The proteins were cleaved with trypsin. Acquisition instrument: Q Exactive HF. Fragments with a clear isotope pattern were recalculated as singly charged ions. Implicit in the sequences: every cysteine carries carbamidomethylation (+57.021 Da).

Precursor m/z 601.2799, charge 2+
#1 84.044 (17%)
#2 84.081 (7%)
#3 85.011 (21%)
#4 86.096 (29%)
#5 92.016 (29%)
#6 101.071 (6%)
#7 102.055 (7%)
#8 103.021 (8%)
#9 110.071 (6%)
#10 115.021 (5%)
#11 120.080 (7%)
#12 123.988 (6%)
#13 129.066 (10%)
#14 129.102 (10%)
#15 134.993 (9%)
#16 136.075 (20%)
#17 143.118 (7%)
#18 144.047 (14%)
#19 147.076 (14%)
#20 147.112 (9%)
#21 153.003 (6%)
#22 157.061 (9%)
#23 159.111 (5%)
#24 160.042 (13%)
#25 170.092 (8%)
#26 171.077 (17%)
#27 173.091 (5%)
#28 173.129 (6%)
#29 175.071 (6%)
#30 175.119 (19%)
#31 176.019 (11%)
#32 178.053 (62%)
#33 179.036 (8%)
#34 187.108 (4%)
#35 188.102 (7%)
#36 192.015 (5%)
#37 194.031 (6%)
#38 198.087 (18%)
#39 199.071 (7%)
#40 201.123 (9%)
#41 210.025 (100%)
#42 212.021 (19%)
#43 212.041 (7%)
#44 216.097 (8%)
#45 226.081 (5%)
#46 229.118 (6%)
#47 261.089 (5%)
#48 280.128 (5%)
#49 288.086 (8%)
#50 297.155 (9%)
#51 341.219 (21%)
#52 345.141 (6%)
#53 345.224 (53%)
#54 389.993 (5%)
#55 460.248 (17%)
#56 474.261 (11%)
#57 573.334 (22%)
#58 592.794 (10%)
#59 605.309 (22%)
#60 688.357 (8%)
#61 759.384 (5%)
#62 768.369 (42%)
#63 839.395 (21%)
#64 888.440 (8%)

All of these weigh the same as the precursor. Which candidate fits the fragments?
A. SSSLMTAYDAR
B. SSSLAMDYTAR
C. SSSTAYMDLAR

Answer: C

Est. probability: 0.99
Peak labels: {"175.12": "y1", "474.26": "y4", "605.31": "y5", "768.37": "y6", "839.40": "y7", "175.07": "b2", "157.06": "b2-H2O", "345.14": "b4-H2O", "147.08": "a2", "86.10": "immonium L/I", "136.08": "immonium Y"}